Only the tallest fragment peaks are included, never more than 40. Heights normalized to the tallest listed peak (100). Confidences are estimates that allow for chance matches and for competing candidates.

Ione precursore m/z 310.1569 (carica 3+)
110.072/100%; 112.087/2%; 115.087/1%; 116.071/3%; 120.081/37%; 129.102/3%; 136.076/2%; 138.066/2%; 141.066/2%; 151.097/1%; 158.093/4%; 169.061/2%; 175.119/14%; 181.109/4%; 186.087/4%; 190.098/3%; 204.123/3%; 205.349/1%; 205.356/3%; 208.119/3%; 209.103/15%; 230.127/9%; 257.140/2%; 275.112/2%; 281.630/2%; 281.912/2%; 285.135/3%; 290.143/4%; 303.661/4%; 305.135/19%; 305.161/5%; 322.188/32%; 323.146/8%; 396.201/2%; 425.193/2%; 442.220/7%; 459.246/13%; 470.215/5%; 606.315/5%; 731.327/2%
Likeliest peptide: HANFHFR
Probability: 99%
Error: +2.7 ppm | Share of listed intensity explained: 88% | Taxon: Homo sapiens | Observed mass: 927.449 Da | Stretches of unproven order: none
Matched peaks: {"immonium H": 110.072, "immonium R-NH3": 112.087, "immonium F": 120.081, "y1-NH3": 158.093, "y1": 175.119, "a2": 181.109, "int AN": 186.087, "b2": 209.103, "y3++": 230.127, "int FH-CO": 257.140, "int FH": 285.135, "y4++": 303.661, "b3-H2O": 305.135, "y2-NH3": 305.161, "y2": 322.188, "b3": 323.146, "y6++": 396.201, "y3-NH3": 442.220, "y3": 459.246, "b4": 470.215, "y4": 606.315}

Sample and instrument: Species: Homo sapiens. Sample details: strain: HEK293; material: cells; method: SILAC labelling; fraction: 01. Digestion was done with trypsin. Peptides were fragmented with HCD.